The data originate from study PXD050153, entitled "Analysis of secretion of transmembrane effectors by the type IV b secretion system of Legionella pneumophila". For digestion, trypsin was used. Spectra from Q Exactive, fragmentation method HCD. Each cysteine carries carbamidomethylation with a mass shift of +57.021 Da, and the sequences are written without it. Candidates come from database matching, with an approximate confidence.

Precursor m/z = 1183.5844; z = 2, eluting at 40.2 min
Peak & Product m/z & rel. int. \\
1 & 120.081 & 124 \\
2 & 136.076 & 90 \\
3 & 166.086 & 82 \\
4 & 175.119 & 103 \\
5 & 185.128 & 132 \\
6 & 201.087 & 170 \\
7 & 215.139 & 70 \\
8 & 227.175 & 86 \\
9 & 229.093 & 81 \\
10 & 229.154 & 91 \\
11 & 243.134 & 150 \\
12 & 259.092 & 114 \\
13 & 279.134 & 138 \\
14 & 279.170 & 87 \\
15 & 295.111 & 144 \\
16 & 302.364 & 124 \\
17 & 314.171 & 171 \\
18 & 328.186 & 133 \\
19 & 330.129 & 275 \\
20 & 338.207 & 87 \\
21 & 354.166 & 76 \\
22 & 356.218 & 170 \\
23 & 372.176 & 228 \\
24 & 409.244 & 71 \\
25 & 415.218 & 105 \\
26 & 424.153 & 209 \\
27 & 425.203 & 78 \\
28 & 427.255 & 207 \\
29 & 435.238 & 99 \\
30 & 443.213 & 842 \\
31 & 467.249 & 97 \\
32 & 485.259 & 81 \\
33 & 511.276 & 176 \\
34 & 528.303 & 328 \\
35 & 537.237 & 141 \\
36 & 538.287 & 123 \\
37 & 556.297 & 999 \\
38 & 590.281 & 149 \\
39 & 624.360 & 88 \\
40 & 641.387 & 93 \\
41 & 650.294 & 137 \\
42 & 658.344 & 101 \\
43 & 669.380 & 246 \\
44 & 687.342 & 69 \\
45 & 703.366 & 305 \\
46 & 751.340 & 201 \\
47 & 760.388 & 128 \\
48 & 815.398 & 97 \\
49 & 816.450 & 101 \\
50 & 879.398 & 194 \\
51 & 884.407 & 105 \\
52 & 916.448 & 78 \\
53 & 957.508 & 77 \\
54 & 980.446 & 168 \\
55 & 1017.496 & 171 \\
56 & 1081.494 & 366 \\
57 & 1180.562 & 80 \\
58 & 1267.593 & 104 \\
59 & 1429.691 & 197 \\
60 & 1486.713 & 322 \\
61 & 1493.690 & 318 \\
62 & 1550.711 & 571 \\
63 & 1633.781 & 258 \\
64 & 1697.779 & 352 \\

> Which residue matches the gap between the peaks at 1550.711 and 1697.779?
It works out to 147.068, which fits phenylalanine (F) (residue mass 147.068).

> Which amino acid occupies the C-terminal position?
R (arginine).

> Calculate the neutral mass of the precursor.
2365.154 Da = 2 × (m/z − 1.00728).

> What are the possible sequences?
1. IAEELIFGPESVTTGASNDIM[Oxidation]R, 99%

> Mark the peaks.
120.081 is imm(F), 175.119 is y1, 185.128 is b2, 201.087 is internal AE, 215.139 is internal EL-28, 227.175 is internal LI, 243.134 is internal EL, 259.092 is internal EE, 314.171 is b3, 330.129 is internal AEE, 338.207 is internal ELI-18, 354.166 is internal EEL-18, 356.218 is internal ELI, 372.176 is internal EEL, 415.218 is a4, 425.203 is b4-18, 435.238 is y3, 443.213 is b4, 485.259 is internal EELI, 528.303 is a5, 538.287 is b5-18, 556.297 is b5, 641.387 is a6, 669.380 is b6, 687.342 is y6-64, 751.340 is y6, 815.398 is y8-64, 816.450 is b7, 879.398 is y8, 916.448 is y9-64, 980.446 is y9, 1017.496 is y10-64, 1081.494 is y10, 1180.562 is y11, 1267.593 is y12, 1429.691 is y14-64, 1486.713 is y15-64, 1493.690 is y14, 1550.711 is y15, 1633.781 is y16-64, 1697.779 is y16

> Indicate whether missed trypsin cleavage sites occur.
There are none.

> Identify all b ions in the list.
b2, b3, b4, b5, b6 and b7.

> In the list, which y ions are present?
y1, y3, y6, y8, y9, y10, y11, y12, y14, y15 and y16.